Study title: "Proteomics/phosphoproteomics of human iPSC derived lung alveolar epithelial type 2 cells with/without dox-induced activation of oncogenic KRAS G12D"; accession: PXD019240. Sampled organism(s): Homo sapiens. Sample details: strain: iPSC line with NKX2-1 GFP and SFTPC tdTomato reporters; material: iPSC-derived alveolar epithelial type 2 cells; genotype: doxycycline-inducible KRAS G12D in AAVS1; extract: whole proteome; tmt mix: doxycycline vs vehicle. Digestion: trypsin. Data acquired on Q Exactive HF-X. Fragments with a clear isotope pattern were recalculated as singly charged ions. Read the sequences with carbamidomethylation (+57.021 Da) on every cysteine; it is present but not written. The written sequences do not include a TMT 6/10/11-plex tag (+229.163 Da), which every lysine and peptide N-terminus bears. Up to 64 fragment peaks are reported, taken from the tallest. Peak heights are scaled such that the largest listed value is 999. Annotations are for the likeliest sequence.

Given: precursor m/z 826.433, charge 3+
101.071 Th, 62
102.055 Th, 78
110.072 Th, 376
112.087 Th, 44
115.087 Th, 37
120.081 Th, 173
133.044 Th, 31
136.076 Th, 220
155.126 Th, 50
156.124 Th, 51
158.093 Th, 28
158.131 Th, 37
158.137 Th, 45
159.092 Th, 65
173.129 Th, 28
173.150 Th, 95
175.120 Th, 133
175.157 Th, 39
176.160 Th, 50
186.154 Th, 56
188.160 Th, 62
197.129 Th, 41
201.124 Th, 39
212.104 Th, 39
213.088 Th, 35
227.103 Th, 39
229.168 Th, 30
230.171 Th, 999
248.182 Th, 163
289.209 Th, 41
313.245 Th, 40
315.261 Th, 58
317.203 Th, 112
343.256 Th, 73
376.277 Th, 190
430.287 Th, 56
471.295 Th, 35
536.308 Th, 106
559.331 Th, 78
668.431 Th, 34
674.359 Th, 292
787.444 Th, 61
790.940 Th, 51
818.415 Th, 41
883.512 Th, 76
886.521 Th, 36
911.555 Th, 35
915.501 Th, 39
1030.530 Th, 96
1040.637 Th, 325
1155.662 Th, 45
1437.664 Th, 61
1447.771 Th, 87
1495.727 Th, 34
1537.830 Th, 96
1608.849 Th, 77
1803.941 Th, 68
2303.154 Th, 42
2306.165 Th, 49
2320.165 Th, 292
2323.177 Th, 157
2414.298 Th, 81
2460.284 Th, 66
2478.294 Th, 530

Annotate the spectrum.
y1	376.277
y2	536.308
y4	1040.637
y5	1155.662
y7	1447.771
y10	1803.941
b1	317.203
b2	430.287
b3	559.331
b4	674.359
b5	787.444
b6	915.501
b7	1030.530
b10	1437.664
a1	289.209
Q immonium	101.071
E immonium	102.055
F immonium	120.081
C(cam) immonium	133.044
Y immonium	136.076
cleaved tag	230.171

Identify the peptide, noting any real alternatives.
SLEDLQDEYDFKCK
Posterior probability: 99%

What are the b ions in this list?
b1, b2, b3, b4, b5, b6, b7 and b10.